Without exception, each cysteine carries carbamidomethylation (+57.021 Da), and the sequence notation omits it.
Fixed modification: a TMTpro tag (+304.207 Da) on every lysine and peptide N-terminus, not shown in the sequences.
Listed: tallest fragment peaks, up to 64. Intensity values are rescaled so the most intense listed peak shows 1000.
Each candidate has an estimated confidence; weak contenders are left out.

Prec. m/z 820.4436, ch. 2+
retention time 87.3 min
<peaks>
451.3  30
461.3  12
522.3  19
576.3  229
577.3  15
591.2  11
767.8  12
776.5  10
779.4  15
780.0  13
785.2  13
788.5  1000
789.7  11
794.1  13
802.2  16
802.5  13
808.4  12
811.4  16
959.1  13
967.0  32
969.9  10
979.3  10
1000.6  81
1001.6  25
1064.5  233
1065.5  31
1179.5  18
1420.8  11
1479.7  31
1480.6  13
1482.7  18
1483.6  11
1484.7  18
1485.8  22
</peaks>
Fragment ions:
451.3 → y3-H2O
576.3 → b3
577.3 → b3 isotope
1064.5 → y9
1065.5 → y9 isotope
Top candidate: GVDPTNLLGM[Oxidation]FR (confidence 0.90)
Precursor error: +0.1 ppm; Intensity explained: 26%; Cleavages seen: 1 of 11; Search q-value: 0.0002; Neutral mass: 1638.873 Da; Order taken from the database: G1-D3, P4-R12

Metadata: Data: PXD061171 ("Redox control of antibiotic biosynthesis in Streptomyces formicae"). Taxonomy: Streptomyces formicae. Sample conditions: material: whole-cell biomass; medium: SFM agar; time: 5 days growth. The proteins were cleaved with trypsin. Precursors were fragmented using CID; instrument: Orbitrap Eclipse. Fragment m/z values are accurate only to about 0.5.